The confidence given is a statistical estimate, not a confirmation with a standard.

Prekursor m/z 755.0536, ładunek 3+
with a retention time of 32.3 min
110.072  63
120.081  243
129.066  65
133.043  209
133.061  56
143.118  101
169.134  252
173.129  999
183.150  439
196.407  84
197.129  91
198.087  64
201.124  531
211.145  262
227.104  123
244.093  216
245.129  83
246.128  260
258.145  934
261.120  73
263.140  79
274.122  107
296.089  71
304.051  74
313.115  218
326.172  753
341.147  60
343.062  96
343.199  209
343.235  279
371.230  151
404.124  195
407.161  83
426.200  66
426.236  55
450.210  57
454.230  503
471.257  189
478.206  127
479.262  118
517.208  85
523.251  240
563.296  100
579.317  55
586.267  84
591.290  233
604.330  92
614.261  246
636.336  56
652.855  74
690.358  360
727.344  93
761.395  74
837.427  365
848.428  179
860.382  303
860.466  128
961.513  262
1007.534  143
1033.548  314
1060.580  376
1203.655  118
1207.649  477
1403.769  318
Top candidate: SLGLPENHIVFPVPIDQCIDG
Estimated probability: 99%
PTMs: none | Calculated monoisotopic mass: 2262.1355 Da | Protein: Neutrophil gelatinase-associated lipocalin (LCN2, P80188) | Position in protein: 178-198 | Organism: Homo sapiens | Order not shown by the fragments: S1-L2, P5-H8, P14-Q17, C18-G21
Fragment ions:
110.072  63 [imm H]
120.081  243 [imm F]
129.066  65 [unknown]
133.043  209 [unknown]
133.061  56 [unknown]
143.118  101 [unknown]
169.134  252 [unknown]
173.129  999 [a2+]
183.150  439 [unknown]
196.407  84 [unknown]
197.129  91 [unknown]
198.087  64 [unknown]
201.124  531 [b2+]
211.145  262 [unknown]
227.104  123 [unknown]
244.093  216 [unknown]
245.129  83 [unknown]
246.128  260 [unknown]
258.145  934 [b3+]
261.120  73 [unknown]
263.140  79 [unknown]
274.122  107 [unknown]
296.089  71 [unknown]
304.051  74 [unknown]
313.115  218 [unknown]
326.172  753 [PID internal]
341.147  60 [PEN internal]
343.062  96 [unknown]
343.199  209 [unknown]
343.235  279 [a4+]
371.230  151 [b4+]
404.124  195 [unknown]
407.161  83 [y4+]
426.200  66 [unknown]
426.236  55 [unknown]
450.210  57 [unknown]
454.230  503 [LPEN internal]
471.257  189 [unknown]
478.206  127 [PENH internal]
479.262  118 [unknown]
517.208  85 [y5-H2O+]
523.251  240 [unknown]
563.296  100 [unknown]
579.317  55 [b6-H2O+]
586.267  84 [unknown]
591.290  233 [PENHI internal]
604.330  92 [b11++]
614.261  246 [unknown]
636.336  56 [unknown]
652.855  74 [b12++]
690.358  360 [PENHIV internal]
727.344  93 [unknown]
761.395  74 [unknown]
837.427  365 [unknown]
848.428  179 [b8+]
860.382  303 [y8+]
860.466  128 [unknown]
961.513  262 [b9+]
1007.534  143 [unknown]
1033.548  314 [unknown]
1060.580  376 [b10+]
1203.655  118 [unknown]
1207.649  477 [b11+]
1403.769  318 [b13+]

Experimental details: Origin (species): Homo sapiens. Sample details: material: sputum. The enzyme used for digestion was trypsin. What were the spectra measured on? Q Exactive HF.